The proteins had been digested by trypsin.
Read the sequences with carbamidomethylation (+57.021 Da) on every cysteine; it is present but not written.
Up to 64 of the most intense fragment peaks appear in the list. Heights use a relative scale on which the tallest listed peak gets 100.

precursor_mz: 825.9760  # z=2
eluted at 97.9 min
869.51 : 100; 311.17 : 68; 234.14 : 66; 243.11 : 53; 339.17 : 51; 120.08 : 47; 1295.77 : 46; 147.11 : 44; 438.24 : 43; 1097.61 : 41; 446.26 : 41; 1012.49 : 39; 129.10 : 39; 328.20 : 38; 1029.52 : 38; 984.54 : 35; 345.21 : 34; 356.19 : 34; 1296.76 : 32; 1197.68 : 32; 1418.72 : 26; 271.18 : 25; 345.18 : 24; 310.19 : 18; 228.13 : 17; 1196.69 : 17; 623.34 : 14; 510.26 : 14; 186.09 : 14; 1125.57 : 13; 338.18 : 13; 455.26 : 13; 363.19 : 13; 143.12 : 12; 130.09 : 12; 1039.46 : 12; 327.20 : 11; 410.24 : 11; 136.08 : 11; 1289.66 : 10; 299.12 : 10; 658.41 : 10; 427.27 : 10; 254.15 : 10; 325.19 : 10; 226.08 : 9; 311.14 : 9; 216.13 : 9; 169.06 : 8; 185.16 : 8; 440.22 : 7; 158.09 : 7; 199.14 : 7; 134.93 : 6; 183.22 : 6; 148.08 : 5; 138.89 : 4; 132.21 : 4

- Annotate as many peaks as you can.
  147.11 [y1 +K] | 345.21 [y3 +PT] | 446.26 [y4 +T] | 658.41 [y6 +LV] | 869.51 [y8 +PN] | 984.54 [y9 +D] | 1097.61 [y10 +I] | 1196.69 [y11 +V] | 186.09 [b2 +QG] | 243.11 [b3 +G] | 356.19 [b4 +I] | 455.26 [b5 +V] | 129.10 [y1-H2O] | 130.09 [y1-NH3] | 327.20 [y3-H2O] | 169.06 [b2-NH3] | 226.08 [b3-NH3] | 338.18 [b4-H2O] | 339.17 [b4-NH3] | 438.24 [b5-NH3] | 158.09 [a2] | 328.20 [a4] | 427.27 [a5] | 199.14 [internal VV] | 228.13 [internal NL] | 325.19 [internal PNL] | 440.22 [internal IDPN]

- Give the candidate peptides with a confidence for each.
  QGGIVVIDPNLVTPTK
P(correct): 99%

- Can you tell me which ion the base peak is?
  The ion at m/z 869.51 is y8, corresponding to the last 8 residues (PNLVTPTK), charge 1+.

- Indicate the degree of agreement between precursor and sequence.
  The calculated value is m/z 825.9749, and the resulting error is +1.3 ppm.

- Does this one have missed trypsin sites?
  Missed cleavages: none.

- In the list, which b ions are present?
  b2, b3, b4 and b5.